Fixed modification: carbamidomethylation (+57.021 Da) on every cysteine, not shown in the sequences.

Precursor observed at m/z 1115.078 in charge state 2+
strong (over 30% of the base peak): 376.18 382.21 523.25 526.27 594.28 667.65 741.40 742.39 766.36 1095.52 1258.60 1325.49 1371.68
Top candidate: TVGAAM[+15.9949]VLVLYSEITAAFNDK
Confidence in the match: probable, 90%
Modifications: oxidation on M6
Molecular formula: C100H161N23O32S
Theoretical neutral mass: 2228.1399 Da
Matched intensity: 71%
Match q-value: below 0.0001
From protein: ADP/ATP translocase (PTTT1_LOCUS19544, A0A8J9X2W8)
Organism: Phaeodactylum tricornutum
Neutral mass: 2228.141 Da
Stretches of unproven order: T1-V9, S12-A16, N19-K21
Marked peaks: 376.18 -> y(3), 382.21 -> b(5)-H2O, 523.25 -> y(4), 594.28 -> y(5), 741.40 -> b(8)-H2O, 1095.52 -> y(10), 1258.60 -> y(11), 1371.68 -> y(12)

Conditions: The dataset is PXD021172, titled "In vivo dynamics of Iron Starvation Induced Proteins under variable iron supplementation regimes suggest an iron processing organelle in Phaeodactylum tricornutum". This one is from Phaeodactylum tricornutum. Sample conditions: material: cells. The peptides come from proteins digested with trypsin. Instrument for these spectra: Q Exactive Plus.